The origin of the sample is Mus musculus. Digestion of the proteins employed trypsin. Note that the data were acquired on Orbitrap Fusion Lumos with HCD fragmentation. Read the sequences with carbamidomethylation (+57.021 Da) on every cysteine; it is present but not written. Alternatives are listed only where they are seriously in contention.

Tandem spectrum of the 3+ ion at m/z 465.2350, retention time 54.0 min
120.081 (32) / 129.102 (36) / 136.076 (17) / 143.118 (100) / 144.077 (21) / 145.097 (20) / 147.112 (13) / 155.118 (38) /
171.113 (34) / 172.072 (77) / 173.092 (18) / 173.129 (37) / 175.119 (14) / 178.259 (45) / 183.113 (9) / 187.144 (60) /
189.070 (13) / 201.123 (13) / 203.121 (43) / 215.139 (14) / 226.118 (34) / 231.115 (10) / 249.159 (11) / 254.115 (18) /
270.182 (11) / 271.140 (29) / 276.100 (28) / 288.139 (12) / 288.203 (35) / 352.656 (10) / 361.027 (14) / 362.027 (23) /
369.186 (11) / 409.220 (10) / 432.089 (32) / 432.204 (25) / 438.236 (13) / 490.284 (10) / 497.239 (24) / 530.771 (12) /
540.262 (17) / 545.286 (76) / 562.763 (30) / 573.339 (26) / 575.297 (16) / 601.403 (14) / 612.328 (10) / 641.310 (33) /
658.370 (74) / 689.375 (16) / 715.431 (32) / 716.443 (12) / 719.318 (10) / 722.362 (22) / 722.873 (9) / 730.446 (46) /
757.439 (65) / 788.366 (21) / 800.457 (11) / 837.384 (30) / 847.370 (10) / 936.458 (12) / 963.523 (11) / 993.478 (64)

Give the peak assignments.
  120.081 immonium F
  129.102 y1-H2O
  136.076 immonium Y
  143.118 a2
  147.112 y1
  171.113 b2
  270.182 b3
  288.139 internal-VMG
  438.236 y3
  497.239 y8^2+
  562.763 y9^2+
  575.297 y4
  722.362 y5
  837.384 y6
  936.458 y7
  993.478 y8

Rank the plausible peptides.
{"GIVMGVDFHYQK": "near certain"}

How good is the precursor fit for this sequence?
Computed m/z 465.2359, giving -2.0 ppm error.